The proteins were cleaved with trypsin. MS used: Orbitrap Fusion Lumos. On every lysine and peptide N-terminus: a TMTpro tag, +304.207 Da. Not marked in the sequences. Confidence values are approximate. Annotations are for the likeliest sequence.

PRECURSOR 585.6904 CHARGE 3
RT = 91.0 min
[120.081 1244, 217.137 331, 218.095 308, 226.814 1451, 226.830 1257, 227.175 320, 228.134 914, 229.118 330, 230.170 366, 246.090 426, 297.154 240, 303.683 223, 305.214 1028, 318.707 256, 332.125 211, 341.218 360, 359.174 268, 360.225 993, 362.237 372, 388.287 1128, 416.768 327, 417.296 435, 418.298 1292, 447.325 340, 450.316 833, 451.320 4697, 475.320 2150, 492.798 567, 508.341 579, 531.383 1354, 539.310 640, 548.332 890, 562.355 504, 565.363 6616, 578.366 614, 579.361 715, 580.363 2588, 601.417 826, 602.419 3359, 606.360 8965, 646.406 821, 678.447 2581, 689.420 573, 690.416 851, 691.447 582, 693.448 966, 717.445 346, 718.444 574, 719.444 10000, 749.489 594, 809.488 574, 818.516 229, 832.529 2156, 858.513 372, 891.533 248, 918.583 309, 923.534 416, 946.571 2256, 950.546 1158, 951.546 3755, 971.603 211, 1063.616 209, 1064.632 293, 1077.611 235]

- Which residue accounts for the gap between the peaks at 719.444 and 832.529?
  Gap: 113.085 | Match: leucine or isoleucine (L/I) | Residue mass: 113.084

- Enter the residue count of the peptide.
  10 residues in total.

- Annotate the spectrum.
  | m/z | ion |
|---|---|
| 451.320 | y1 |
| 565.363 | y2 |
| 678.447 | y3 |
| 809.488 | y4 |
| 923.534 | y5 |
| 362.237 | b1 |
| 475.320 | b2 |
| 606.360 | b3 |
| 719.444 | b4 |
| 832.529 | b5 |
| 946.571 | b6 |
| 1077.611 | b7 |
| 548.332 | y2-NH3 |
| 447.325 | a2 |
| 578.366 | a3 |
| 691.447 | a4 |
| 218.095 | int. NM-CO |
| 227.175 | int. LL |
| 228.134 | int. LN |
| 246.090 | int. NM |
| 341.218 | int. LLN |
| 359.174 | int. LNM |
| 305.214 | intact tag |

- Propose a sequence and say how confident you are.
  GLMLLNMLNK, 0.99

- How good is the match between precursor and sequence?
  Compared with the calculated m/z (585.6887), the error amounts to +2.8 ppm.

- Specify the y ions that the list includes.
  y1, y2, y3, y4 and y5.

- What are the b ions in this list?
  b1, b2, b3, b4, b5, b6 and b7.